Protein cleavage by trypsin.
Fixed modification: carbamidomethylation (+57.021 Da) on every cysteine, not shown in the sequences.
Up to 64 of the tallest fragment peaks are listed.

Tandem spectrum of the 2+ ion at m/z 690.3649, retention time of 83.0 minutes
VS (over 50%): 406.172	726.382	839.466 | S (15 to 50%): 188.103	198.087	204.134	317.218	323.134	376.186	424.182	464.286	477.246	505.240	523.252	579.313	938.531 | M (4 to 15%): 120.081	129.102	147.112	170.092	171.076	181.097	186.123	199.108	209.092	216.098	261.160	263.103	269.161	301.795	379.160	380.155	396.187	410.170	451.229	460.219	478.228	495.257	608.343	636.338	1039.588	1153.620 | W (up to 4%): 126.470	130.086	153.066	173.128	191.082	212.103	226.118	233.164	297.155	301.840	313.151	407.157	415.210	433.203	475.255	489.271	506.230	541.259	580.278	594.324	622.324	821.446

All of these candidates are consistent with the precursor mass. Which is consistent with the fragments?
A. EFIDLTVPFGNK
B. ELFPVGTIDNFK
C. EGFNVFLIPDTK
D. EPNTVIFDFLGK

D
Matched b and y ions: 2 for A, 3 for B, 1 for C and 11 for D.

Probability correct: 99%
Fragment matches:
y1 +K 147.112
y2 +G 204.134
y3 +L 317.218
y4 +F 464.286
y5 +D 579.313
y6 +F 726.382
y7 +I 839.466
y8 +V 938.531
y9 +T 1039.588
y10 +N 1153.620
b5 541.259
y1-H2O 129.102
y1-NH3 130.086
y2-H2O 186.123
y7-H2O 821.446
b2-H2O 209.092
b3-H2O 323.134
b4-H2O 424.182
b5-H2O 523.252
b6-H2O 636.338
a2 199.108
a3 313.151
int(NT-CO) 188.103
int(NT-H2O) 198.087
int(PN) 212.103
int(NT) 216.098
int(IF-CO) 233.164
int(IF) 261.160
int(FD) 263.103
int(IFD) 376.186
int(FDF) 410.170
int(VIFD) 475.255
Imm-F 120.081